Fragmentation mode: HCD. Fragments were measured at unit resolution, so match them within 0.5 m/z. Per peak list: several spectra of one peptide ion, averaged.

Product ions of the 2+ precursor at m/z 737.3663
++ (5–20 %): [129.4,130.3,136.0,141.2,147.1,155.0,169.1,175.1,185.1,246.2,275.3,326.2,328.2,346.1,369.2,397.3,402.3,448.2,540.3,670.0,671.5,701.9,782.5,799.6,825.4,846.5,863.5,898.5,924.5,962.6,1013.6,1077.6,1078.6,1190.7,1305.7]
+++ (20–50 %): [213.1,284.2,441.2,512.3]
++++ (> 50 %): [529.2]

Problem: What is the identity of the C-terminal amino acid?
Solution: Lysine, written K.

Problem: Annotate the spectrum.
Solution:
141.2: a2+
147.1: y1+
169.1: b2+
246.2: y2+
284.2: b3+
369.2: a4+
397.3: b4+
402.3: y4+
512.3: b5+
701.9: y13++
846.5: y8-NH3+
863.5: y8+
962.6: y9+
1077.6: y10+
1078.6: y10+ isotope
1190.7: y11+
1305.7: y12+

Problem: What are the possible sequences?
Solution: APDLDVQGM[Oxidation]EGVVK
Estimated probability: 0.99

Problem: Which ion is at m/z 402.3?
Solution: At m/z 402.3 the ion is y4+, which denotes the last 4 residues (GVVK), charge 1+.

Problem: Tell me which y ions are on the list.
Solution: y1, y2, y4, y8, y9, y10, y11, y12 and y13.